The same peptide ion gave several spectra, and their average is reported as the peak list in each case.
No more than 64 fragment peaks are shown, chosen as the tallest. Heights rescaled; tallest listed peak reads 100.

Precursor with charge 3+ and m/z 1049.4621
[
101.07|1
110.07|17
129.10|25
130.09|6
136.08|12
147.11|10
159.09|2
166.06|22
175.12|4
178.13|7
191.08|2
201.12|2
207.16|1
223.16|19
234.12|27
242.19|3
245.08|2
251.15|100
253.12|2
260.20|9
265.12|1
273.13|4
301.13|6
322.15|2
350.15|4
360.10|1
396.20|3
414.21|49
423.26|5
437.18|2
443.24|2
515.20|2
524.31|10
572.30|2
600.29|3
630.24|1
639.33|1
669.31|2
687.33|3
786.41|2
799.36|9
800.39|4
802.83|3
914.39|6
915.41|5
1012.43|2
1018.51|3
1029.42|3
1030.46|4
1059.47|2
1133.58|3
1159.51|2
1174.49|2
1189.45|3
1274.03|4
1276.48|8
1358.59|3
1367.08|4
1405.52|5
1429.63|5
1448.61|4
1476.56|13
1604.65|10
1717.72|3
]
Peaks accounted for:
m/z 101.07: immonium Q
m/z 110.07: immonium H
m/z 129.10: y1-H2O
m/z 130.09: y1-NH3
m/z 136.08: immonium Y
m/z 147.11: y1
m/z 159.09: immonium W
m/z 201.12: internal SL
m/z 223.16: a2
m/z 242.19: y2-H2O
m/z 245.08: internal DE
m/z 251.15: b2
m/z 260.20: y2
m/z 265.12: internal TY
m/z 273.13: internal HY-CO
m/z 301.13: internal HY
m/z 322.15: internal YW-CO
m/z 350.15: internal YW
m/z 360.10: internal DDE
m/z 396.20: b3-H2O
m/z 414.21: b3
m/z 423.26: y3
m/z 437.18: internal YWS
m/z 515.20: y8^2+
m/z 524.31: y4
m/z 572.30: a4
m/z 600.29: b4
m/z 630.24: y10-NH3^2+
m/z 639.33: y5
m/z 669.31: b5-H2O
m/z 687.33: b5
m/z 799.36: y6
m/z 802.83: y13^2+
m/z 914.39: y7
m/z 1012.43: b8-H2O
m/z 1029.42: y8
m/z 1030.46: b8
m/z 1059.47: b18^2+
m/z 1159.51: b9
m/z 1174.49: b20^2+
m/z 1189.45: y9
m/z 1274.03: y22^2+
m/z 1276.48: y10
m/z 1358.59: b11
m/z 1367.08: y23^2+
m/z 1405.52: y11
m/z 1429.63: b12
m/z 1448.61: y24^2+
m/z 1476.56: y12
m/z 1604.65: y13
m/z 1717.72: y14
Ranked matches:
#1 LHYWSLDDEQAAIKAESC(cam)DDC(cam)DTYLK | high, 99%
PTMs: carbamidomethylation on C18 and carbamidomethylation on C21
Molecular formula: C135H200N34O49S2
Monoisotopic mass: 3145.3645 Da
Residues whose order the peaks leave open: L1-H2, L6-D8, Q10-A11

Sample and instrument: In terms of species, the sample is from Escherichia coli. Peptides were fragmented with HCD.